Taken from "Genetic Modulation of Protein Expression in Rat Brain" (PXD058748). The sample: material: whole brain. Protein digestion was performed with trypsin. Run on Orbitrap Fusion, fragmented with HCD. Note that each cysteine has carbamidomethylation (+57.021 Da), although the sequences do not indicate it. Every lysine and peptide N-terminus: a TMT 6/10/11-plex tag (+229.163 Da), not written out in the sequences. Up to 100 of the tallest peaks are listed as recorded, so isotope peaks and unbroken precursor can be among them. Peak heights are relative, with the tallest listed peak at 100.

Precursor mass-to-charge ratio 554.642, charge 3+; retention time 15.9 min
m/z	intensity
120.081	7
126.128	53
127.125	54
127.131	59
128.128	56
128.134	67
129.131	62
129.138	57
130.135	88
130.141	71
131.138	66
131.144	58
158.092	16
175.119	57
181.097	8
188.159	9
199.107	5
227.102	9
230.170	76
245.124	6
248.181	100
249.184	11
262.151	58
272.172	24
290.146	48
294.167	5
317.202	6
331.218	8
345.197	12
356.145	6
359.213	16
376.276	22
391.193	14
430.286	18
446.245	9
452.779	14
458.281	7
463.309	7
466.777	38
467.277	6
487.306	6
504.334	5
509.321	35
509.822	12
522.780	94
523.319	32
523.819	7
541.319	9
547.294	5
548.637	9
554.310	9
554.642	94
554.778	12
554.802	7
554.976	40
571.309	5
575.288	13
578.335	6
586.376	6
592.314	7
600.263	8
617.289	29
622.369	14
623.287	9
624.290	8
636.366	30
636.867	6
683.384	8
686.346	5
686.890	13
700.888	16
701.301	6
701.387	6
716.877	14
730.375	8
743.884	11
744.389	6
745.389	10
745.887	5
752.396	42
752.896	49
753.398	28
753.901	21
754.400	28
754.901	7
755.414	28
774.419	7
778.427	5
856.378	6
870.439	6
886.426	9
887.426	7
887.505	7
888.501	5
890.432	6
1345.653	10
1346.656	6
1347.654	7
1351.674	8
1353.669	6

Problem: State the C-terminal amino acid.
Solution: It is arginine (R).

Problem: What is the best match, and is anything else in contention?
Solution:
1. SEEKIPEESR	99%

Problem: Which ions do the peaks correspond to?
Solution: y1+ at 175.12; y2+ at 262.15; y3+ at 391.19; y5+ at 617.29; y6+ at 730.38; b1+ at 317.20; b2+ at 446.25; b3+ at 575.29; b4++ at 466.78; b5++ at 523.32; b7++ at 636.37; b8++ at 700.89; y1-NH3+ at 158.09; y2-NH3+ at 245.12; y5-NH3+ at 600.26; a3+ at 547.29; prec-H2O+++ at 548.64; prec+++ at 554.64; int PEE at 356.15; intact tag at 230.17; reporter ion at 126.13; reporter ion at 127.13; reporter ion at 127.13; reporter ion at 128.13; reporter ion at 128.13; reporter ion at 129.13; reporter ion at 129.14; reporter ion at 130.14; reporter ion at 130.14; reporter ion at 131.14; reporter ion at 131.14; b4++ 13C at 467.28; b5++ 13C at 523.82; prec+++ 13C at 554.98; b7++ 13C at 636.87; b8++ 13C at 701.39